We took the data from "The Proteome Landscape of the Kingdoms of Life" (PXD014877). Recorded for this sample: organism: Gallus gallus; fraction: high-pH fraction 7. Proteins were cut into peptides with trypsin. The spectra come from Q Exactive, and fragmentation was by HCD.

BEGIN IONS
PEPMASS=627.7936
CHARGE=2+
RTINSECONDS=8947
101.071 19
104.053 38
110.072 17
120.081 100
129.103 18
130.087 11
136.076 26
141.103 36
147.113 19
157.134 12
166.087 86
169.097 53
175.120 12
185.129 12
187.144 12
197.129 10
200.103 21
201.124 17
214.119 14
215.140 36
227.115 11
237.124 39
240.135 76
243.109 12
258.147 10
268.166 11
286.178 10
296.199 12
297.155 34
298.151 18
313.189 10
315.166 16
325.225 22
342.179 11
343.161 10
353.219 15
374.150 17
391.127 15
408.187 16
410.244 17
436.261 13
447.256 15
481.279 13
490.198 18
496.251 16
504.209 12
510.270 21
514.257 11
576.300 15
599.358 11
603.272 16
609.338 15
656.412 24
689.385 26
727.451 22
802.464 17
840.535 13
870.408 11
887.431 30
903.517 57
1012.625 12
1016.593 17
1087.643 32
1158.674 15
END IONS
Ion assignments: 104.053: imm(M), 120.081: imm(F), 166.087: y1, 214.119: b2, 237.124: y2, 315.166: a3, 343.161: b3, 391.127: int(NEM[Oxidation]), 490.198: b4, 870.408: b9-NH3, 887.431: b9
Sequence: VNEM[Oxidation]IIGGGMAF
Assignment confidence: 99%
Chemical formula: C54H87N13O17S2
Precursor error: -4.6 ppm
Explained intensity: 27%
Bond coverage: 6 of 11
Specificity: one end was not made by the enzyme